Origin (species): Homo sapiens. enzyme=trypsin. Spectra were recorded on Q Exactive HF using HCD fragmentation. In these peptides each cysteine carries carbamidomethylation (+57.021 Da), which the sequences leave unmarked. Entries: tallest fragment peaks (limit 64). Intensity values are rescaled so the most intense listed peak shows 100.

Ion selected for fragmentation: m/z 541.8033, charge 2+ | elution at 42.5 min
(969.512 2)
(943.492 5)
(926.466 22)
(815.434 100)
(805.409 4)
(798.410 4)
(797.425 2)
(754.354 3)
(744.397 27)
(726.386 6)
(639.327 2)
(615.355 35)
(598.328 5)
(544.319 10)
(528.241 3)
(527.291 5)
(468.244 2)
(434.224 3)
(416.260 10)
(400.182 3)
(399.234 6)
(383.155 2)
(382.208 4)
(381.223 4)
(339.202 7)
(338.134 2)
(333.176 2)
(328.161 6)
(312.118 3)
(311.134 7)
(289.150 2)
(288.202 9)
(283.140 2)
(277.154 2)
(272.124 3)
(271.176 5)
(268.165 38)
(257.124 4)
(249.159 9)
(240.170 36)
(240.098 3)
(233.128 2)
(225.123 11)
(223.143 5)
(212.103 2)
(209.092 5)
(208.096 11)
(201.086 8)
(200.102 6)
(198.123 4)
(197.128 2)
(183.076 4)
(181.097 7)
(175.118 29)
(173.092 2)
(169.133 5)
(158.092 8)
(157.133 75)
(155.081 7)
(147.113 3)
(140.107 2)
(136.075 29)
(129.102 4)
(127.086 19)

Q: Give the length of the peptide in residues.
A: Its length is 9 residues.

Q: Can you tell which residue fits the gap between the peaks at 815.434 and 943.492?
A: Gap 128.058: glutamine (Q), residue mass 128.059.

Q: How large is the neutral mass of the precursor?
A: It comes to 1081.592 Da, via (m/z − 1.00728) × 2.

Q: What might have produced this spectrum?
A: (+26)-LQAEAQQLR (highly likely, 85%); or none of these (less likely, 15%)

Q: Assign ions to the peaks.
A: 175.12 (y1), 288.20 (y2), 416.26 (y3), 544.32 (y4), 615.36 (y5), 744.40 (y6), 815.43 (y7), 943.49 (y8), 140.11 (b1), 268.17 (b2), 339.20 (b3), 468.24 (b4), 158.09 (y1-NH3), 271.18 (y2-NH3), 399.23 (y3-NH3), 527.29 (y4-NH3), 598.33 (y5-NH3), 726.39 (y6-H2O), 797.43 (y7-H2O), 798.41 (y7-NH3), 926.47 (y8-NH3), 240.17 (a2), 173.09 (internal AE-CO), 183.08 (internal AE-H2O), 200.10 (internal QA), 201.09 (internal AE), 257.12 (internal QQ), 272.12 (internal AEA), 328.16 (internal AQQ), 400.18 (internal QAEA)

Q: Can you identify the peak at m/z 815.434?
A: Ion: y7. m/z: 815.434. Corresponds to the last 7 residues (AEAQQLR), charge 1+.